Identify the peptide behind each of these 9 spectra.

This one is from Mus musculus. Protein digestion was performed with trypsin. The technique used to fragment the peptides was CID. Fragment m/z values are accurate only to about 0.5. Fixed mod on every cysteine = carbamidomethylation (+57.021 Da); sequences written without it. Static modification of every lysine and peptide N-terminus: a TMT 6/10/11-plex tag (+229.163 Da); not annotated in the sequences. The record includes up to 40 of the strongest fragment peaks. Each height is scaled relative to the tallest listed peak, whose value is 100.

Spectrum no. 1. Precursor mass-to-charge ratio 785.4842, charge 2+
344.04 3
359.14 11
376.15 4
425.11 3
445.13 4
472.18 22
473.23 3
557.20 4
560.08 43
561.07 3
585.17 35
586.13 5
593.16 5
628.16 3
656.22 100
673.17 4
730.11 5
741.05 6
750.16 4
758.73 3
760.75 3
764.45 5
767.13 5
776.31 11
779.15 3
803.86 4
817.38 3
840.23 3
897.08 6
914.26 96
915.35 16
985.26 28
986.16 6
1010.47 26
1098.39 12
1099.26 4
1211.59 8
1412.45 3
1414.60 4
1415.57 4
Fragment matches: 376.15 = y1 +K | 560.08 = y3 +PS | 673.17 = y4 +L | 730.11 = y5 +G | 817.38 = y6 +S | 914.26 = y7 +P | 985.26 = y8 +A | 1098.39 = y9 +L | 1211.59 = y10 +L | 359.14 = b1 +E | 472.18 = b2 +L | 585.17 = b3 +L | 656.22 = b4 +A | 840.23 = b6 +PS | 1010.47 = b8 +GL | 445.13 = y2-H2O | 557.20 = a3 | 628.16 = a4 | 776.31 = precursor-H2O++ | 473.23 = b2 13C | 561.07 = y3 13C | 586.13 = b3 13C | 915.35 = y7 13C | 986.16 = y8 13C | 1099.26 = y9 13C
Candidate peptides: {"ELLAPSGLPSK": "high"}

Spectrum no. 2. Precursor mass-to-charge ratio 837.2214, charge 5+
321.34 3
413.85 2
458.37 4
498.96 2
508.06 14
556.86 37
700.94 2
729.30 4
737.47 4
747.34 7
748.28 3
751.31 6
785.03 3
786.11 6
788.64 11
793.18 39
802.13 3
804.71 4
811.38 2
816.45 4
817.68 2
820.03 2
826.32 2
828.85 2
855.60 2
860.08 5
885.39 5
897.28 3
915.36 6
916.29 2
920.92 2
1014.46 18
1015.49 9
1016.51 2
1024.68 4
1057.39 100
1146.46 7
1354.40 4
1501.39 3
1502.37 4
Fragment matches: 737.47 = y11++ | 786.11 = y12++ +P | 1024.68 = y26+++ | 747.34 = b5 | 915.36 = b7 +PA | 1014.46 = b8 +V | 508.06 = b8++ | 1057.39 = b18++ | 897.28 = b7-H2O | 816.45 = a6 | 748.28 = b5 13C | 916.29 = b7 13C | 1015.49 = b8 13C
Candidate peptides: {"TVSETPAVPPVSEDEDDDDDATPPPVIAPRPEHTK": "fairly high"}

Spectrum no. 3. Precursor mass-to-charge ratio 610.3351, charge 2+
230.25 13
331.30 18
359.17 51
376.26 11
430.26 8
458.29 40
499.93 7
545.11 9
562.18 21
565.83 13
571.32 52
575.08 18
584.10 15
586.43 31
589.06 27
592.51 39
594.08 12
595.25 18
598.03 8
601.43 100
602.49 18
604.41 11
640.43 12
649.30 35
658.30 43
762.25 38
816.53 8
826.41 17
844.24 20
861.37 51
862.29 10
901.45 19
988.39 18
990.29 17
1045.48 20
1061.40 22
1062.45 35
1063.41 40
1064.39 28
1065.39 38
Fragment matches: 376.26 = y4 | 562.18 = y5 +W | 649.30 = y6 +S | 762.25 = y7 +L | 861.37 = y8 +V | 359.17 = b1 +E | 458.29 = b2 +V | 571.32 = b3 +L | 658.30 = b4 +S | 901.45 = b6 +WG | 988.39 = b7 +S | 1045.48 = b8 +G | 545.11 = y5-NH3 | 826.41 = b5-H2O | 430.26 = a2 | 601.43 = precursor-H2O++ | 862.29 = y8 13C
Candidate peptides: {"EVLSWGSGR": "high"}

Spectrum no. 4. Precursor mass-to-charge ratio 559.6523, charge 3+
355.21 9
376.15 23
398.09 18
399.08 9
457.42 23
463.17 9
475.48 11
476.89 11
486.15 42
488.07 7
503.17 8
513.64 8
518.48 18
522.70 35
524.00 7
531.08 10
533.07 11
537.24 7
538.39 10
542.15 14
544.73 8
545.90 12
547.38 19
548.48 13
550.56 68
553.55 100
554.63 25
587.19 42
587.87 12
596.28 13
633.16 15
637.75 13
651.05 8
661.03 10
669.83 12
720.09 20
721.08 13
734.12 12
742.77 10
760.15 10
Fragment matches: 486.15 = y4 | 633.16 = y5 +F | 734.12 = y6 +T | 522.70 = b8++ | 596.28 = b9++ +F | 513.64 = b8-H2O++ | 587.19 = b9-H2O++ | 553.55 = precursor-H2O+++
Candidate peptides: {"TLPSVSETFPTLR": "fairly high"}

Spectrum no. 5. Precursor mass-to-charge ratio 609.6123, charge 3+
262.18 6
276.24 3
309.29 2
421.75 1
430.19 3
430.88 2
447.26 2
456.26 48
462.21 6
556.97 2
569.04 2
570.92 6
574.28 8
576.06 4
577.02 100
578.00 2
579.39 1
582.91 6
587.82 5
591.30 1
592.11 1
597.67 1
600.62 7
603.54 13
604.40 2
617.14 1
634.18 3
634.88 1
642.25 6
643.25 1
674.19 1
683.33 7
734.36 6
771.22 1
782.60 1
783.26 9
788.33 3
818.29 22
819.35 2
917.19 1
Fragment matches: 262.18 = y2 +SR | 462.21 = y4 +AE | 818.29 = y8 | 309.29 = b4++ | 683.33 = b11++ | 783.26 = b13++ +AE | 734.36 = b13-H3PO4++ | 456.26 = b7-H3PO4++ or y12+++ | 577.02 = precursor-H3PO4+++ | 603.54 = precursor-H2O+++ | 819.35 = y8 13C
Candidate peptides: {"SGSRPQS[Phospho]PSGDAESR": "high"}

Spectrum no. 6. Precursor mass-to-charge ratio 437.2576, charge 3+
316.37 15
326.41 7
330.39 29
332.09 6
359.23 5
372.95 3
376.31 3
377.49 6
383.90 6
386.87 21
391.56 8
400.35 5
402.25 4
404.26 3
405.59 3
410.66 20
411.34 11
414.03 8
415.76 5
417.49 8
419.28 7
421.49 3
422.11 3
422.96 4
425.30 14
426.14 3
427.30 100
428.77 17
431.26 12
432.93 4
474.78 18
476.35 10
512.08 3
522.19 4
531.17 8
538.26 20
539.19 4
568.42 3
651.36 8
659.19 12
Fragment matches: 425.30 = y3 +HLR | 538.26 = y4 +L | 651.36 = y5 +L | 476.35 = y7++ +YH | 359.23 = b1 +E | 522.19 = b2 +Y | 659.19 = b3 +H | 330.39 = b3++ | 386.87 = b4++ +L | 431.26 = precursor-H2O+++ | 426.14 = y3 13C | 539.19 = y4 13C
Candidate peptides: {"EYHLLHLR": "high"}

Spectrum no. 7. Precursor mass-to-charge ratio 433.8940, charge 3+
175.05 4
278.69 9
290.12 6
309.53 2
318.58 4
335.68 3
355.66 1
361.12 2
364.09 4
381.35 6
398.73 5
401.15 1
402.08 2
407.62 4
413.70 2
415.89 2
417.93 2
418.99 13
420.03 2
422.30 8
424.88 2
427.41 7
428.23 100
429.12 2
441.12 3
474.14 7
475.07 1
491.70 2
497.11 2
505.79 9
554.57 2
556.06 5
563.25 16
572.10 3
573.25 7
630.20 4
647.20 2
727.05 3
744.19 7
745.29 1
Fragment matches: 175.05 = y1 +R | 290.12 = y2 +D | 418.99 = y3 +E | 556.06 = y4 +H | 278.69 = y4++ | 335.68 = y5++ +N | 727.05 = y6 +G | 413.70 = y7++ +V | 474.14 = b2 +MI | 573.25 = b3 +V | 630.20 = b4 +G | 744.19 = b5 +N | 441.12 = b6++ +H | 505.79 = b7++ +E | 563.25 = b8++ +D | 402.08 = y3-NH3 | 420.03 = y3 13C | 475.07 = b2 13C | 745.29 = b5 13C
Candidate peptides: {"MIVGNHEDR": "high"}

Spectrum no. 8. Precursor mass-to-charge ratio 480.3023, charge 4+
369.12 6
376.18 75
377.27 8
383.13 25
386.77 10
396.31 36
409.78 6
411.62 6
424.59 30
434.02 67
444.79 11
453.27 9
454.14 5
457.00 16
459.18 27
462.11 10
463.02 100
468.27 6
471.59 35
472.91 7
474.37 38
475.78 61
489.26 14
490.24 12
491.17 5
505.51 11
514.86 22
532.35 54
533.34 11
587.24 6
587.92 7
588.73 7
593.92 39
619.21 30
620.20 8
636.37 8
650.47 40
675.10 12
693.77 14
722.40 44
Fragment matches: 376.18 = y1 +K | 532.35 = y3 +GV | 619.21 = y4 +S | 474.37 = y7++ +SQI | 444.79 = y10+++ +RPM | 587.24 = b1 +K | 593.92 = b6++ | 396.31 = b6+++ | 650.47 = b7++ +I | 434.02 = b7+++ | 693.77 = b8++ +S | 463.02 = b8+++ | 722.40 = b9++ +G | 475.78 = precursor-H2O++++ | 377.27 = y1 13C | 533.34 = y3 13C | 620.20 = y4 13C
Candidate peptides: {"KRPMSQISGVK": "high"}

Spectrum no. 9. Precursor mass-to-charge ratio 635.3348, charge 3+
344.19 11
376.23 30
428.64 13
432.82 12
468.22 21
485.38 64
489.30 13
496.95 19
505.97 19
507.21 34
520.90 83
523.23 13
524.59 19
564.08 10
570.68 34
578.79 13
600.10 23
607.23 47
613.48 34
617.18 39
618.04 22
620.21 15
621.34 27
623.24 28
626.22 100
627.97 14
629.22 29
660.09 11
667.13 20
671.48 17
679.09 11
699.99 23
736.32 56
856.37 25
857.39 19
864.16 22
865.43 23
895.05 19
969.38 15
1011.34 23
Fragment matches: 564.08 = y4 | 679.09 = y5 +D | 736.32 = y6 +G | 864.16 = y7 +Q | 432.82 = y7++ | 468.22 = y8++ +A | 524.59 = y9++ +L | 856.37 = b5 | 969.38 = b6 +L | 485.38 = b6++ | 520.90 = b7++ +A | 613.48 = b9++ +QG | 865.43 = b13++
Candidate peptides: {"LVDWLLAQGDCQTR": "fairly high"}